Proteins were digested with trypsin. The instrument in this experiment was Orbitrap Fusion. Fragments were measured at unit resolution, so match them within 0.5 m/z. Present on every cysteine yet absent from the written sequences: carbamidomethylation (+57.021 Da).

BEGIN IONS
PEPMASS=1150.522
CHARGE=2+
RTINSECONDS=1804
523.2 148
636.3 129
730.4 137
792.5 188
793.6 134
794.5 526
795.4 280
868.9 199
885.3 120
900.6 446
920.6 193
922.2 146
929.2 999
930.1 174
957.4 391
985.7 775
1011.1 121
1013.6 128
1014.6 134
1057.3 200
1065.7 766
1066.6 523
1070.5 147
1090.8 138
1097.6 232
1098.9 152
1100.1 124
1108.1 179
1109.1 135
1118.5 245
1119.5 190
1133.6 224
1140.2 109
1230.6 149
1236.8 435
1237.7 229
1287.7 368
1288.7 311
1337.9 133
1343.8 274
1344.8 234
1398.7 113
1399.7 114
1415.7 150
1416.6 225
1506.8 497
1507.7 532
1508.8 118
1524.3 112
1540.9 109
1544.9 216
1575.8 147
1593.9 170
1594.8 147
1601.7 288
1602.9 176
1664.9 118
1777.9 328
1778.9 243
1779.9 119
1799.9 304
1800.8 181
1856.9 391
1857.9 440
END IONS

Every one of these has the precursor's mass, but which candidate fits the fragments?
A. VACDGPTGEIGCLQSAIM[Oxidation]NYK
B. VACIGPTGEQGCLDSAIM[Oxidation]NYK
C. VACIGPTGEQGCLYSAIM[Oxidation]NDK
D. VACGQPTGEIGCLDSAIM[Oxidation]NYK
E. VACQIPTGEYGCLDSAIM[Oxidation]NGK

Candidate C. Match counts for b and y ions: 3 for A, 16 for B, 23 for C, 10 for D and 4 for E.

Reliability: 99%
Labelled peaks:
929.2 → y17^2
985.7 → y18^2
1065.7 → y19^2
1507.7 → b14 isotope
794.5 → y7
1506.8 → b14
900.6 → y16^2
1857.9 → y17 isotope
957.4 → y8
1856.9 → y17
1287.7 → y11
1777.9 → b17
1288.7 → y11 isotope
1799.9 → y16
1601.7 → y14
795.4 → y7 isotope
1343.8 → b13
1778.9 → b17 isotope
1344.8 → b13 isotope
1544.9 → y13
1800.8 → y16 isotope
1593.9 → b15
1415.7 → y12
1230.6 → y10 or b12
523.2 → y4
1575.8 → b15-H2O
1070.5 → b11 or y9
1594.8 → b15 isotope
636.3 → y5
1013.6 → b10
885.3 → b9
1664.9 → b16
1399.7 → y12-NH3 isotope
1398.7 → y12-NH3